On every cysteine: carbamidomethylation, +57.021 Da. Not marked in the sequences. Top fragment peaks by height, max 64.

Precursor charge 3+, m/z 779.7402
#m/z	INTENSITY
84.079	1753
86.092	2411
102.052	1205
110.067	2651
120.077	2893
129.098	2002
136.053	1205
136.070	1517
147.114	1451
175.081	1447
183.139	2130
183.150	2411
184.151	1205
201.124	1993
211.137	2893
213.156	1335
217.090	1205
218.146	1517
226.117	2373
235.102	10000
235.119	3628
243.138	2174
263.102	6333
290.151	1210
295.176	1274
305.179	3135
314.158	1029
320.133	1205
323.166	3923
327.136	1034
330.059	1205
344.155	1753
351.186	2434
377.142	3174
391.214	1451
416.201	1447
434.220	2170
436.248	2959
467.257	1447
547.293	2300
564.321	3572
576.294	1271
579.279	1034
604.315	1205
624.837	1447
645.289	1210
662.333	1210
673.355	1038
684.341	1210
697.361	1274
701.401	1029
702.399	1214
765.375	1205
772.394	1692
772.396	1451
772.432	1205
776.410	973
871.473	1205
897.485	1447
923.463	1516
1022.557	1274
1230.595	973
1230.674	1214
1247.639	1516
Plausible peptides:
1) DFAPLPPQIQHAVFNDLESAK - probable
Modifications: none
Molecular formula: C107H161N27O32
Calculated mass: 2336.1801 Da
Mass error: +8.0 ppm
Intensity explained: 27%
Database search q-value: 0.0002
Residues whose order the peaks leave open: D1-F2, A3-Q10, H11-V13, F14-N15, D16-L17
Peak annotations:
147.11 y1
218.15 y2
305.18 y3
434.22 y4
662.33 y6
923.46 y8
1230.60 y11
263.10 b2
201.12 y2-NH3
772.40 b14-H2O^2
235.10 a2
84.08 K-NH3 immonium

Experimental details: Sample from Klebsiella pneumoniae. Conditions of this sample: extract: phosphopeptide enrichment. Proteolytic enzyme: trypsin. The experiment used TripleTOF 5600 as its mass spectrometer.